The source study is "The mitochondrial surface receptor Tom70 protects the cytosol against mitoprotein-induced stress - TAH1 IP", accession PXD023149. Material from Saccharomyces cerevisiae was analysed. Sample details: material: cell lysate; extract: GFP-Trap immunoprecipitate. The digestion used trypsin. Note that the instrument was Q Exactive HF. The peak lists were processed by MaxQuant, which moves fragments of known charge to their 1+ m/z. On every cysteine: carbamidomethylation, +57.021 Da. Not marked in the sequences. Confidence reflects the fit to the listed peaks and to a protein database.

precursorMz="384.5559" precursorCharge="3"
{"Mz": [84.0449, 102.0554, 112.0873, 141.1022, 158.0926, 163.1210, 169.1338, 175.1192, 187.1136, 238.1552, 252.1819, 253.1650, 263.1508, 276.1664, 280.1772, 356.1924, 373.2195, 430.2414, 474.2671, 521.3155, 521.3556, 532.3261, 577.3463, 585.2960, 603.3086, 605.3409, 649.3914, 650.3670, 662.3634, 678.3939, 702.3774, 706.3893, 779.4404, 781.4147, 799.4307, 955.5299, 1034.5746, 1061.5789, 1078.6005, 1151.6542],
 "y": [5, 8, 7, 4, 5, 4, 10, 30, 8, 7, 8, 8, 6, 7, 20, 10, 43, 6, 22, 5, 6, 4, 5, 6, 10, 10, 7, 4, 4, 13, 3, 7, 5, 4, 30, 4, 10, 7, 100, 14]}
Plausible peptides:
#1 ELVKAHLGER - weak
Peaks accounted for: Imm-E-H2O 84.0449; a1 102.0554; Imm-R-NH3 112.0873; y1-NH3 158.0926; y1 175.1192; y4 474.2671; b6 678.3939; parent 1151.6542